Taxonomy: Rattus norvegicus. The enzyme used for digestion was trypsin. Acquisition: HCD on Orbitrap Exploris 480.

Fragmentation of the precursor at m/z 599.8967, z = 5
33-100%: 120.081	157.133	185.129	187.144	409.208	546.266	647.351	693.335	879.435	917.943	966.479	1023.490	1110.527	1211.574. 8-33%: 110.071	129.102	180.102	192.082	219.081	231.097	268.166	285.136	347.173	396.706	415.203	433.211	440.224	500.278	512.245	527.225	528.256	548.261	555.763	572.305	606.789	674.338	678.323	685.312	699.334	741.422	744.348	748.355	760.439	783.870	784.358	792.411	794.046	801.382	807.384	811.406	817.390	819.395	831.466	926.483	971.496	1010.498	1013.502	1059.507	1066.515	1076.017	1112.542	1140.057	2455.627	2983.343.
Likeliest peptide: LATLM[Oxidation]ATEEGKPHFELTSGSSVFHFDK, 0.85
Chemical formula: C134H203N33O43S
Monoisotopic mass: 2994.4433 Da
Explained intensity: 56%
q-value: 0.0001
Protein: Histone-lysine N-methyltransferase SETD7 (Setd7, A0A8I6A0F7)
Residues: 170-196
Taxon: Rattus norvegicus
Order not fixed by the main ion series: L1-A2, T3-E9, G10-K11, P12-L16, F25-K27
Peak assignments: imm H at 110.071, imm F at 120.081, y1-H2O at 129.102, a2 at 157.133, b2 at 185.129, internal-M[Oxidation]A at 219.081, internal-TE at 231.097, b3-H2O at 268.166, internal-HF at 285.136, y5 2+ at 347.173, y6 2+ at 396.706, y3 at 409.208, internal-ATLM[Oxidation] at 433.211, y7 2+ at 440.224, y9 2+ at 512.245, y4-H2O at 528.256, y4 at 546.266, y10 2+ at 555.763, y5 at 693.335, y6 at 792.411, b23 3+ at 817.390, y7 at 879.435, y16 2+ at 917.943, y8 at 966.479, y18 2+ at 1010.498, y9 at 1023.490, y19-NH3 2+ at 1066.515, y10 at 1110.527, y11 at 1211.574